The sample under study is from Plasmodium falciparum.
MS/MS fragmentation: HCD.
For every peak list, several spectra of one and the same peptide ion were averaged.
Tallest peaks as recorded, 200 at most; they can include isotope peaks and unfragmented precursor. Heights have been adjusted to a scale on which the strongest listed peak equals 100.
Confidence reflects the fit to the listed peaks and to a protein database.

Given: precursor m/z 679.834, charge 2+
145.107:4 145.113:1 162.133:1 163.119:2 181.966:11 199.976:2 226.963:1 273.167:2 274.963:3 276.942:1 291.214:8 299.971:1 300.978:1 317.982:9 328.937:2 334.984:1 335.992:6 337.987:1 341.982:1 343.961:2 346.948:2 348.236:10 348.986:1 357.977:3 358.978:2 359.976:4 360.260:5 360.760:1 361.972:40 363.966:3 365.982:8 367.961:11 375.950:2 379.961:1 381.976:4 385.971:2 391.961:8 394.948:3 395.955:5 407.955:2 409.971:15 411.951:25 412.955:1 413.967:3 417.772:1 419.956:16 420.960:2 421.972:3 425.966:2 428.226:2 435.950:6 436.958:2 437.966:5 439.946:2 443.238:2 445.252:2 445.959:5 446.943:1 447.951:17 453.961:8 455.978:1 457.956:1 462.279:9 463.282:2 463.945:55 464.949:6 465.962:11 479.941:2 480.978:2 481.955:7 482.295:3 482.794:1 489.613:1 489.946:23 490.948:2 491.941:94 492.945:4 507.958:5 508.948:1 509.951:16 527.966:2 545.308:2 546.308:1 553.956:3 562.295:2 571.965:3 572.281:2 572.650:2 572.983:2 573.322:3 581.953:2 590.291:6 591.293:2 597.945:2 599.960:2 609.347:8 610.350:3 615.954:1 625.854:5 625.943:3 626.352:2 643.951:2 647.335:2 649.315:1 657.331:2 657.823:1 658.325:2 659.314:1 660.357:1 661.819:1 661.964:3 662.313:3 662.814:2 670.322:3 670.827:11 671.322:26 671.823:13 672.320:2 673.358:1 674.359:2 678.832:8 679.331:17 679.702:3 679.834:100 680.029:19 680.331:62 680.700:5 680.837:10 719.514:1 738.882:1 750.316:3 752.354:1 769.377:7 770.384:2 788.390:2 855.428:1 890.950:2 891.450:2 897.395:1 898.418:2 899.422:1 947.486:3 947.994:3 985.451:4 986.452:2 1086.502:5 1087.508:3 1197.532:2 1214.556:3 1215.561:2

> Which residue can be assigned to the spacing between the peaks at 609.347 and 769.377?
The distance between the peaks is 160.030, which fits the residue mass of cysteine (C) with carbamidomethylation, 160.031.

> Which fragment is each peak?
145.107 (tag ion), 273.167 (b1), 291.214 (y1), 348.236 (y2), 443.238 (b3-H2O), 445.252 (y3-NH3), 462.279 (y3), 463.282 (y3 13C), 562.295 (a4), 572.281 (b4-H2O), 590.291 (b4), 591.293 (b4 13C), 609.347 (y4), 610.350 (y4 13C), 670.827 (parent-H2O(2+)), 671.322 (parent-NH3(2+)), 671.823 (parent-NH3(2+) 13C), 672.320 (parent-NH3(2+) 13C2), 679.834 (parent(2+)), 680.331 (parent(2+) 13C), 680.837 (parent(2+) 13C2), 750.316 (b5), 752.354 (y5-NH3), 769.377 (y5), 770.384 (y5 13C), 897.395 (b6), 898.418 (y6), 899.422 (y6 13C), 985.451 (y7), 986.452 (y7 13C), 1086.502 (y8), 1087.508 (y8 13C)

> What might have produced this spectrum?
(itraq4)-QTSEC(cam)FNGK(itraq4)
Est. probability: 99%
Other possibilities: nothing close

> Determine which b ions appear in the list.
b1, b4, b5 and b6.

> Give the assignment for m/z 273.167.
The signal at m/z 273.167 is annotated b1: the first residue (Q), charge 1+.